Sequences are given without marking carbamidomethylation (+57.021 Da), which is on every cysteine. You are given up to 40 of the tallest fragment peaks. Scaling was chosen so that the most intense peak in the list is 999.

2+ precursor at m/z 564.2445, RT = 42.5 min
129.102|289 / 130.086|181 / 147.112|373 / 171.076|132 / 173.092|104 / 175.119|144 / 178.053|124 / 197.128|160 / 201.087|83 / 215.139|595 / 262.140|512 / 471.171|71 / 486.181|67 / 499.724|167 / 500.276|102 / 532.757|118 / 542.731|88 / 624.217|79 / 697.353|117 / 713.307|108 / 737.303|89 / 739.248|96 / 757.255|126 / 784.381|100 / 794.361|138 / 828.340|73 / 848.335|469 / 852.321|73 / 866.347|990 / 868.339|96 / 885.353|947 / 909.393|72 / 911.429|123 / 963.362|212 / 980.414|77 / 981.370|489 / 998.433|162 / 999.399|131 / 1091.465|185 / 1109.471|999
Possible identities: unknown
Neutral mass: 1126.474 Da

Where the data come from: Experimental condition: organism: Cuerna striata; material: spermatostyles (pooled from several males); extract: SDS-PAGE gel slice, in-gel tryptic digest; fraction: gel slice 3. Protein cleavage by trypsin. The mass spectrometer used for acquisition was Orbitrap Fusion Lumos.